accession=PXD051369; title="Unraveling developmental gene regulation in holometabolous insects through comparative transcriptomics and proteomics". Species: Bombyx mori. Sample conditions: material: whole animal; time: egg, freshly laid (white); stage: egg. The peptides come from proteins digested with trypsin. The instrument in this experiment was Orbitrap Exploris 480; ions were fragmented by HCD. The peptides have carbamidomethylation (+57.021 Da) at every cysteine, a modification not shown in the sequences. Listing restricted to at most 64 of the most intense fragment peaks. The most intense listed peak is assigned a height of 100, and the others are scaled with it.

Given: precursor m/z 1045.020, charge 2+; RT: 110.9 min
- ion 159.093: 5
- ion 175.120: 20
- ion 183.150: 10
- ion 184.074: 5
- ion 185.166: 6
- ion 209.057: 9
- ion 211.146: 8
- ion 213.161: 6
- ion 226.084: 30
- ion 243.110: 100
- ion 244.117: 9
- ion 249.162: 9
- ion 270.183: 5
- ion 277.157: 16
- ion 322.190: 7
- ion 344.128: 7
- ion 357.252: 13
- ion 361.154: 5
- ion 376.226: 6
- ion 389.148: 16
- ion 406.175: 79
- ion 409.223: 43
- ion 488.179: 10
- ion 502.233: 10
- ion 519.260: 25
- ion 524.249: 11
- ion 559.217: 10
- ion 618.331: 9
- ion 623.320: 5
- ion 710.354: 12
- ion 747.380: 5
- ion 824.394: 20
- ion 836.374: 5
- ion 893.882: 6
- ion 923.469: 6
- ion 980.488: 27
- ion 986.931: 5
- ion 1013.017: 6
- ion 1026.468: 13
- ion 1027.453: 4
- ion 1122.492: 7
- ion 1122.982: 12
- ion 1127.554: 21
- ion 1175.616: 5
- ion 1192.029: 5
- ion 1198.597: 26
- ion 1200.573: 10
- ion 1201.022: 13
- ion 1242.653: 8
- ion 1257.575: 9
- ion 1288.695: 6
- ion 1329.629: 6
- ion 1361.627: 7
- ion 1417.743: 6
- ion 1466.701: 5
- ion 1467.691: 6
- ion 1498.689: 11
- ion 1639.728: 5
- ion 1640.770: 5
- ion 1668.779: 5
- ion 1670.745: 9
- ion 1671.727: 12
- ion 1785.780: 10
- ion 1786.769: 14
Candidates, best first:
1. [Glu->pyro-Glu]-EFNDALELDTIVNASGDRK (confidence 30%)
Measured neutral mass: 2088.025 Da
Peaks accounted for:
488.18 b4
559.22 b5
747.38 y7
980.49 y18-18^2
1175.62 y11
1288.70 y12
1417.74 y13